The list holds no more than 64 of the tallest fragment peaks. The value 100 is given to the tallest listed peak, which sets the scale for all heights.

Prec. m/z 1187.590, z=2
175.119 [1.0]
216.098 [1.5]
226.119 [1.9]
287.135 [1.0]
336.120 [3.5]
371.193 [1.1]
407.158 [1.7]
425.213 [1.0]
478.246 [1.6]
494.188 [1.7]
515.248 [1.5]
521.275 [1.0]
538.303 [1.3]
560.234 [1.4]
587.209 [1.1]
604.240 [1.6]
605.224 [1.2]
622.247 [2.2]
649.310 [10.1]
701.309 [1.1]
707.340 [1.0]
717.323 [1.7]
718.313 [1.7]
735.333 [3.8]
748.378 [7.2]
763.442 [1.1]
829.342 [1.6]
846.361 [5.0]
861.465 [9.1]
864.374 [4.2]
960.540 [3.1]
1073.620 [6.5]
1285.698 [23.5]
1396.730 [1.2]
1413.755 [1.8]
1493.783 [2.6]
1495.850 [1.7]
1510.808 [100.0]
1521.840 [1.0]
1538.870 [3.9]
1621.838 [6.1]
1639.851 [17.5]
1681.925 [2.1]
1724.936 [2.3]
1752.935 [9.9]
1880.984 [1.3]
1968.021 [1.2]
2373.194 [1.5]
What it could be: {"GYDASQLEPQPDLVIVGNAMTR": "firm, 99%"}
PTMs: none
Molecular formula: C102H164N28O35S
Calculated monoisotopic mass: 2373.1635 Da
Bond coverage: 15 of 21
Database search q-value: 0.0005
Protein match: UDP-N-acetylmuramate--L-alanyl-gamma-D-glutamyl-meso-2,6-diaminoheptandioate ligase (mpl, A0A7H8U9Q1)
Position in protein: 52-73
Precursor neutral mass: 2373.165 Da
Order taken from the database: G1-D3, P11-D12, G17-N18, A19-T21
Fragment matches: y14+ (1510.808), y12+ (1285.698), y15+ (1639.851), y6+ (649.310), y16+ (1752.935), y8+ (861.465), y7+ (748.378), y10+ (1073.620), y15-H2O+ (1621.838), b8-H2O+ (846.361), b8+ (864.374), b7+ (735.333), b3+ (336.120), y9+ (960.540), y14-NH3+ (1493.783), b6+ (622.247), int(PQ) (226.119), y13+ (1413.755), b5+ (494.188), b4+ (407.158), b7-H2O+ (717.323), y4+ (478.246), b6-H2O+ (604.240), int(SQ) (216.098), y17+ (1880.984), b6-NH3+ (605.224), y18+ (1968.021), y13-NH3+ (1396.730), int(QLE) (371.193), y1+ (175.119), a7+ (707.340), int(ASQ) (287.135)

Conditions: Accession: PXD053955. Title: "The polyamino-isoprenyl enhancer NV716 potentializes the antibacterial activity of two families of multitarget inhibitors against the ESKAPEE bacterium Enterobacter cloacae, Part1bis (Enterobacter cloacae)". The biological material was derived from Enterobacter cloacae. Recorded for this sample: strain: ATCC 23355; material: cell lysate; extract: streptavidin enrichment of click-labelled proteins. Proteolytic enzyme: trypsin. Mass spectrometer: Q Exactive Plus. The software merged each recognised isotope cluster into one peak at charge 1.